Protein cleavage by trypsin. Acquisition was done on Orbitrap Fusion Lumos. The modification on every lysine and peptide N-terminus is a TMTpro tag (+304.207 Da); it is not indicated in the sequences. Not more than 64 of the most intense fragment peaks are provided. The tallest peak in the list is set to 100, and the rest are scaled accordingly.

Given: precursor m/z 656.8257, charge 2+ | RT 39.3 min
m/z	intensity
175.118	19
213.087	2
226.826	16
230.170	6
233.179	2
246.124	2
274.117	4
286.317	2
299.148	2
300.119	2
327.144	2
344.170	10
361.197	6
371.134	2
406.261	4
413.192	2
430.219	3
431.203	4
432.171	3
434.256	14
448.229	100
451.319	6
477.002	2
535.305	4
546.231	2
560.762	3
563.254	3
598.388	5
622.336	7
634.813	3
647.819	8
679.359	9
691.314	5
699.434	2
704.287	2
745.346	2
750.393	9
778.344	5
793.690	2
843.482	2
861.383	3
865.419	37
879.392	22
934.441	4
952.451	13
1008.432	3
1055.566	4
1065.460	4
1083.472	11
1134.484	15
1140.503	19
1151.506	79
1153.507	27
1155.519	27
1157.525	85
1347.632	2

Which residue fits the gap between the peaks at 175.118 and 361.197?
For a gap of 186.079, the match is tryptophan (W), with residue mass 186.079.

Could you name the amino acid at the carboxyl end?
R (arginine).

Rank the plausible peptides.
ETSGADSWR
Confidence: 99%

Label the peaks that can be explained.
448.229 = y3, 865.419 = b6, 879.392 = y8, 175.118 = y1, 434.256 = b1, 952.451 = b7, 344.170 = y2-NH3, 750.393 = b5, 679.359 = b4, 647.819 = p-H2O^2+, 622.336 = b3, 361.197 = y2, 778.344 = y7, 691.314 = y6, 934.441 = b7-H2O, 274.117 = int SW, 431.203 = y3-NH3, 535.305 = b2, 406.261 = a1, 563.254 = y4, 430.219 = y3-H2O, 861.383 = y8-H2O, 246.124 = int SW-CO, 546.231 = y4-NH3

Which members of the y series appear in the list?
y1, y2, y3, y4, y6, y7 and y8.

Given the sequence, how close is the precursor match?
The deviation from the calculated m/z of 656.8263 is -0.9 ppm.

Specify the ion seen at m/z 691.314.
The ion y6 accounts for m/z 691.314: the last 6 residues (GADSWR), charge 1+.